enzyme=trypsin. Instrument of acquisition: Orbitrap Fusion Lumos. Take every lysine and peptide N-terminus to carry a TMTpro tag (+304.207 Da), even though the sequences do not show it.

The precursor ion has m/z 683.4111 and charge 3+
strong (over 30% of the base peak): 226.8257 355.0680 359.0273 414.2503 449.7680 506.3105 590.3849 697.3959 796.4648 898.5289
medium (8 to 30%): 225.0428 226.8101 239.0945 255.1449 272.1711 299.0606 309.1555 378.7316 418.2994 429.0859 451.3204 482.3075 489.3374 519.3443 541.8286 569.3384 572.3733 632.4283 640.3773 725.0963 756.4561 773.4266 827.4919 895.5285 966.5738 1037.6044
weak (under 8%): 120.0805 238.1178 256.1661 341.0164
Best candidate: ALTPS[-18.0106]AALAAVVGASPLPR, probability 0.75; else ALT[-18.0106]PSAALAAVVGASPLPR, probability 0.10
Protein match: DM2 domain-containing protein (Bd1337, Q6MNC2)
Position in protein: 67-85
Measured neutral mass: 2047.211 Da
Labelled peaks (best match): 238.1178 int(PS[-18.0106]A) | 255.1449 y2-NH3 | 256.1661 int(AAL) | 272.1711 y2 | 309.1555 int(PS[-18.0106]AA) | 482.3075 y4 | 489.3374 b2 | 569.3384 y5 | 572.3733 b3-H2O | 590.3849 b3 | 640.3773 y6 | 697.3959 y7 | 756.4561 b5 | 796.4648 y8 | 827.4919 b6 | 895.5285 y9 | 898.5289 b7 | 966.5738 y10 | 1037.6044 y11